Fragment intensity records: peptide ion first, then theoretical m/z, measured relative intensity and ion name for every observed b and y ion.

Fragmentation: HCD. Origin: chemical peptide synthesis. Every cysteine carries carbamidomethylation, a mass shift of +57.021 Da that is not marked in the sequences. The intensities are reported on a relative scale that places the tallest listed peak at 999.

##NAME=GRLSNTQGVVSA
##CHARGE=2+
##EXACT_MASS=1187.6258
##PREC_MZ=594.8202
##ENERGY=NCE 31
MZ, RA, assignment
177.087, 567, y2
214.130, 12, b2
276.155, 125, y3
315.172, 26, b6^2+
327.214, 9, b3
379.201, 30, b7^2+
407.712, 209, b8^2+
414.246, 13, b4
457.246, 93, b9^2+
506.780, 21, b10^2+
528.289, 51, b5
550.296, 41, b11^2+
629.337, 60, b6
757.395, 215, b7
814.417, 704, b8
913.485, 999, b9
1012.553, 489, b10

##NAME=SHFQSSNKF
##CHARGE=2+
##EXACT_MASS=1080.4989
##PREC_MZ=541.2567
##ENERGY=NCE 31
MZ, RA, assignment
225.098, 999, b2
294.181, 117, y2
372.167, 289, b3
495.256, 106, y4
497.741, 125, y8^2+
500.225, 177, b4
582.288, 126, y5
587.257, 105, b5
710.347, 105, y6
857.415, 308, y7

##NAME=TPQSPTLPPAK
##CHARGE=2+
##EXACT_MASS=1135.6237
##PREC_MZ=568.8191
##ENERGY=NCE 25
MZ, RA, assignment
147.113, 121, y1
199.108, 194, b2
218.150, 16, y2
315.203, 96, y3
327.166, 77, b3
362.224, 93, y7^2+
412.255, 957, y4
414.198, 336, b4
469.769, 156, y9^2+
511.251, 18, b5
518.295, 999, y10^2+
525.340, 35, y5
612.299, 25, b6
626.387, 29, y6
723.440, 665, y7
725.383, 259, b7
810.472, 489, y8
822.436, 34, b8
938.531, 306, y9
990.525, 50, b10
1035.583, 15, y10

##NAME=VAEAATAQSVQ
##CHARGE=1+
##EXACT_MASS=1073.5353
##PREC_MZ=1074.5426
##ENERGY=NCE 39
MZ, RA, assignment
147.076, 770, y1
171.113, 999, b2
246.145, 257, y2
300.155, 863, b3
333.177, 34, y3
371.193, 534, b4
442.230, 202, b5
461.235, 34, y4
532.273, 7, y5
543.277, 86, b6
614.314, 34, b7
742.373, 5, b8

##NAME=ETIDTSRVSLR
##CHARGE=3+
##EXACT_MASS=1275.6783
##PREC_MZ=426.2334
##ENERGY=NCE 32
MZ, RA, assignment
175.119, 88, y1
231.098, 12, b2
288.203, 11, y2
315.706, 10, y5^2+
359.222, 81, y6^2+
375.235, 31, y3
409.746, 511, y7^2+
467.259, 999, y8^2+
474.303, 49, y4
523.801, 403, y9^2+
574.325, 87, y10^2+

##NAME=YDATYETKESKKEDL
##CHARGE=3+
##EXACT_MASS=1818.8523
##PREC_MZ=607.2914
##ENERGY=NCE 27
MZ, RA, assignment
132.102, 19, y1
247.129, 14, y2
279.098, 642, b2
350.135, 102, b3
360.200, 29, y6^2+
376.171, 10, y3
424.722, 9, y7^2+
451.182, 36, b4
488.769, 14, y8^2+
504.266, 38, y4
539.293, 66, y9^2+
551.240, 3, b9^2+
603.814, 73, y10^2+
614.246, 4, b5
632.361, 12, y5
685.346, 250, y11^2+
719.393, 31, y6
722.851, 6, b12^2+
735.870, 309, y12^2+
743.288, 4, b6
771.388, 999, y13^2+
787.373, 9, b13^2+
828.902, 666, y14^2+
844.886, 11, b14^2+
848.436, 31, y7
976.531, 13, y8
1077.579, 18, y9
1101.474, 5, b9
1206.621, 8, y10
1369.685, 4, y11

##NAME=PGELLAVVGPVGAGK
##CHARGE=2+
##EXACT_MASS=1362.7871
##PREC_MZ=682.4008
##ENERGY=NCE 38
MZ, RA, assignment
147.113, 64, y1
155.081, 357, b2
204.134, 116, y2
275.171, 88, y3
284.124, 999, b3
332.193, 379, y4
397.208, 595, b4
431.261, 23, y5
510.292, 150, b5
528.314, 269, y6
581.329, 148, b6
585.336, 587, y7
680.398, 59, b7
684.404, 314, y8
779.466, 12, b8
783.472, 162, y9
836.488, 19, b9
854.509, 259, y10
967.594, 113, y11
1080.678, 29, y12
1209.720, 8, y13
1266.742, 21, y14